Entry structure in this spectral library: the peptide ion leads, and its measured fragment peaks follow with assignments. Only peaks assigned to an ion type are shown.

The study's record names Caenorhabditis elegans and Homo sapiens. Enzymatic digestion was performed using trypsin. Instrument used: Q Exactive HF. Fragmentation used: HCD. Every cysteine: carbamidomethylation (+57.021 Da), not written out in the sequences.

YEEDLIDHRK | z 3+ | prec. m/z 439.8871
<peaks>
102.055 [16] (immonium E)
110.072 [28] (immonium H)
129.102 [24] (y1-18)
130.087 [17] (y1-17)
136.076 [100] (immonium Y)
147.113 [30] (y1)
265.118 [16] (a2)
293.114 [4] (b2)
334.695 [4] (y5^2)
356.110 [9] (EED-18 internal)
374.119 [4] (EED internal)
391.238 [4] (y6^2)
555.300 [14] (y4)
568.791 [6] (y9-18^2)
</peaks>
Estimated probability: 0.99

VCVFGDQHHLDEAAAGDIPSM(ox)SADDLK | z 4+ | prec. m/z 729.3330
<peaks>
232.111 [26] (a2)
244.093 [18] (DQ internal)
260.107 [97] (b2)
260.197 [53] (y2)
314.116 [8] (PSM(ox)-18 internal)
315.129 [11] (AAGD internal)
332.128 [7] (PSM(ox) internal)
359.174 [41] (b3)
375.224 [14] (y3)
458.226 [17] (y9-64^2)
481.219 [10] (y9-18^2)
490.224 [100] (y9^2)
561.287 [11] (y5)
605.222 [10] (PSM(ox)SAD internal)
648.321 [31] (y6)
654.794 [16] (b11^2)
719.316 [36] (b12^2)
731.358 [13] (y7-64)
754.834 [71] (b13^2)
790.353 [57] (b14^2)
795.354 [18] (y7)
818.390 [31] (y8-64)
825.870 [17] (b15^2)
854.377 [8] (b16^2)
882.387 [38] (y8)
902.891 [7] (b17-18^2)
911.896 [64] (b17^2)
915.442 [63] (y9-64)
943.417 [7] (b8)
961.434 [12] (y9-18)
979.441 [76] (y9)
</peaks>
Estimated probability: 0.99

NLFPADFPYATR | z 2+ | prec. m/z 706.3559
<peaks>
120.081 [100] (immonium F)
136.076 [75] (immonium Y)
141.102 [13] (PA-28 internal)
169.097 [12] (PA internal)
175.119 [23] (y1)
200.140 [90] (a2)
207.113 [7] (YA-28 internal)
211.108 [6] (b2-17)
228.134 [55] (b2)
233.165 [8] (LF-28 internal)
235.107 [6] (YA internal)
261.158 [7] (LF internal)
284.124 [16] (PAD internal)
316.165 [23] (FPA internal)
357.189 [10] (b3-18)
358.173 [8] (b3-17)
375.202 [40] (b3)
431.193 [8] (FPAD internal)
519.257 [15] (y9^2)
607.322 [24] (y5)
754.389 [57] (y6)
869.416 [16] (y7)
940.459 [15] (y8)
1037.507 [93] (y9)
1184.577 [14] (y10)
</peaks>
Estimated probability: 0.99